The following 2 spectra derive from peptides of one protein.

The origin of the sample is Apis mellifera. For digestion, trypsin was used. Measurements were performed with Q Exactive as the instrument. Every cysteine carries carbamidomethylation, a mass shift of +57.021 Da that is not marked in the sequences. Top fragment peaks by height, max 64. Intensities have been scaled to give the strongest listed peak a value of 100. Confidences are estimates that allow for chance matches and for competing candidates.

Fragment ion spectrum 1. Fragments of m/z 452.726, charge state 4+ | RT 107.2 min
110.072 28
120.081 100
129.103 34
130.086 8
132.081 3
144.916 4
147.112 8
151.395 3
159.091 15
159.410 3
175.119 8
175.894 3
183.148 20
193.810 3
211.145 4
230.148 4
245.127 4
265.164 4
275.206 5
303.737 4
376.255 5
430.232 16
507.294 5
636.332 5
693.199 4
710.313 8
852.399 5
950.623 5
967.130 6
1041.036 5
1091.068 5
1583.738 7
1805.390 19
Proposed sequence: FPLWQHFTDEMTKK (firm)
Assignments: 120.08 = imm. F, 129.10 = y1-H2O, 110.07 = imm. H, 159.09 = imm. W, 130.09 = y1-NH3, 147.11 = y1, 507.29 = y4, 636.33 = y5, 852.40 = y7, 376.26 = y3, 275.21 = y2, 245.13 = b2, 230.15 = internal TK

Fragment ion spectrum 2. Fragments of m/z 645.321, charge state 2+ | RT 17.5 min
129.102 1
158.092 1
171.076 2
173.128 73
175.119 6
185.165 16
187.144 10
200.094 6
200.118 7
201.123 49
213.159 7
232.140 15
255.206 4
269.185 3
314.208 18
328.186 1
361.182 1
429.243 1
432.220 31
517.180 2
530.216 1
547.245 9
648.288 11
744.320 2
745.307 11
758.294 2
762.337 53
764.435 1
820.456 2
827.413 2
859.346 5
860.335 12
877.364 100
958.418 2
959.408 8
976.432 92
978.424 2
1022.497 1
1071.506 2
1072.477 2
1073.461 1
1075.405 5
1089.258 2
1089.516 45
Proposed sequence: SIIVDNTDAEGR (firm)
Assignments: 877.36 = y8, 976.43 = y9, 173.13 = a2, 762.34 = y7, 201.12 = b2, 1089.52 = y10, 432.22 = y4, 314.21 = b3, 185.17 = internal IV-CO, 232.14 = y2, 860.34 = y8-NH3, 648.29 = y6, 745.31 = y7-NH3, 547.25 = y5, 959.41 = y9-NH3, 213.16 = internal IV, 175.12 = y1, 859.35 = y8-H2O, 958.42 = y9-H2O, 1071.51 = y10-H2O, 744.32 = y7-H2O, 328.19 = internal IVD, 361.18 = y3, 158.09 = y1-NH3, 530.22 = y5-NH3

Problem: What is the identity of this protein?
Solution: Cytosol aminopeptidase (LOC552109, A0A7M7IS14).

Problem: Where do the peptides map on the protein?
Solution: SIIVDNTDAEGR (350-361), FPLWQHFTDEMTKK (425-438).

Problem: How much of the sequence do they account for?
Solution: Covered: 26 of 511 residues = 5%.